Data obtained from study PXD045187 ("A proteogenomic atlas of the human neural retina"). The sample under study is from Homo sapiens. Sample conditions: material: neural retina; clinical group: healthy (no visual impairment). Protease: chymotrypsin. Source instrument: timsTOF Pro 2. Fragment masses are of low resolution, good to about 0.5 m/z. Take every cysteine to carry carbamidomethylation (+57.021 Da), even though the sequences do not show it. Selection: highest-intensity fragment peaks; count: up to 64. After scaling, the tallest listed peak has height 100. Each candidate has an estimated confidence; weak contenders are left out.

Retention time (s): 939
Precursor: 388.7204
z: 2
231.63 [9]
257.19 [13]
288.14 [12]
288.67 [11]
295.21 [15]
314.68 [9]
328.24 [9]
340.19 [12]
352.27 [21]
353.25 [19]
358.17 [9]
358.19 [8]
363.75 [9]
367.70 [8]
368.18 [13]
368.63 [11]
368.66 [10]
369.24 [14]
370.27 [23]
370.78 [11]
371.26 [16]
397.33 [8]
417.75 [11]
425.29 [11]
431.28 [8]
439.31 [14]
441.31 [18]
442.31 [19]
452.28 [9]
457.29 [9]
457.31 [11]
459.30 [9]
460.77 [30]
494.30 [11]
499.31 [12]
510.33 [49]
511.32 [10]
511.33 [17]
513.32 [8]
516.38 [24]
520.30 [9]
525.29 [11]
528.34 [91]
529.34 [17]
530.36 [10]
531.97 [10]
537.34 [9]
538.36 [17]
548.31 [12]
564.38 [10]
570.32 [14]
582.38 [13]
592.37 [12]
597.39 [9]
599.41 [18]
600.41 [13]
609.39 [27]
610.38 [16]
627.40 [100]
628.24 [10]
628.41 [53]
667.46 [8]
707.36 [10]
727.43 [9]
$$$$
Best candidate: KQIASVM
Assignment confidence: favoured, 75%
Alternative assignments: KGAIASVM (outside chance, 25%)
More than one sequence is compatible with the scan.
Explained peaks for the first candidate: 520.30 -> y5 | 257.19 -> b2 | 370.27 -> b3 | 441.31 -> b4 | 528.34 -> b5 | 627.40 -> b6 | 352.27 -> b3-H2O | 510.33 -> b5-H2O | 609.39 -> b6-H2O | 529.34 -> b5 isotope | 628.24 -> b6 isotope